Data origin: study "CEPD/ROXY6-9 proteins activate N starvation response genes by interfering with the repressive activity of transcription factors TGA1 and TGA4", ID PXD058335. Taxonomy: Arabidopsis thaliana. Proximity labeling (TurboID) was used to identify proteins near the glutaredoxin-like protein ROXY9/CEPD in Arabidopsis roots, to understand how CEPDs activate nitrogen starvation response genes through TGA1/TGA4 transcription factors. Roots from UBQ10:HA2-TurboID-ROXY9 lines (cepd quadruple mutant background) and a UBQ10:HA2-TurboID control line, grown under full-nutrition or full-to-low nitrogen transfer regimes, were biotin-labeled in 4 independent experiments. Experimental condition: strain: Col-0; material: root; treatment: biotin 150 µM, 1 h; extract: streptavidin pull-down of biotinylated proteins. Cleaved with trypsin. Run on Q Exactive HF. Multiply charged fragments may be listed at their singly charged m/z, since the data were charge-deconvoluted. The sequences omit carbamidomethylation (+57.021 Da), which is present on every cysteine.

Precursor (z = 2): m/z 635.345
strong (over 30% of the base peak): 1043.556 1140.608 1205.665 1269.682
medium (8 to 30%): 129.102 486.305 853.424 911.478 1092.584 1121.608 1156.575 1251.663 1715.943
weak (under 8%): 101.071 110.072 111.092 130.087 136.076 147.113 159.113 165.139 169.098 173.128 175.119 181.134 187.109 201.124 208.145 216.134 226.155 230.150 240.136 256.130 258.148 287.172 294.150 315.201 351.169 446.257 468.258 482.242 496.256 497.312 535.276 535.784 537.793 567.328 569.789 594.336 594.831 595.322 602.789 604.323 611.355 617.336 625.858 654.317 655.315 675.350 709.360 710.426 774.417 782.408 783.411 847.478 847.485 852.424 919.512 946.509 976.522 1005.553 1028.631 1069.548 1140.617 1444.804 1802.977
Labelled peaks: 147.11: y1 +K, 294.15: y2 +M(ox), 351.17: y3 +G, 675.35: y6 +NPL, 774.42: y7 +V, 911.48: y8 +H, 1069.55: y10 +GT, 535.28: y10++, 1156.58: y11 +S, 201.12: b2 +IS, 258.15: b3 +G, 496.26: b5 +TH, 595.32: b6 +V, 709.36: b7 +N, 919.51: b9 +PL, 976.52: b10 +G, 129.10: y1-H2O, 130.09: y1-NH3, 287.17: y3-CH4SO, 497.31: y5-CH4SO, 611.36: y6-CH4SO, 847.48: y8-CH4SO, 1005.55: y10-CH4SO, 1092.58: y11-CH4SO, 569.79: y11-H2O++, 240.14: b3-H2O, 173.13: a2, 230.15: a3, 468.26: a5, 567.33: a6, 110.07: H immonium
Putative peptide: ISGTHVNPLGM(ox)K
Reliability: strong, 90%
Not ruled out: n/a
Formula: C54H92N16O17S; Calculated monoisotopic mass: 1268.6547 Da; Measured neutral mass: 1268.675 Da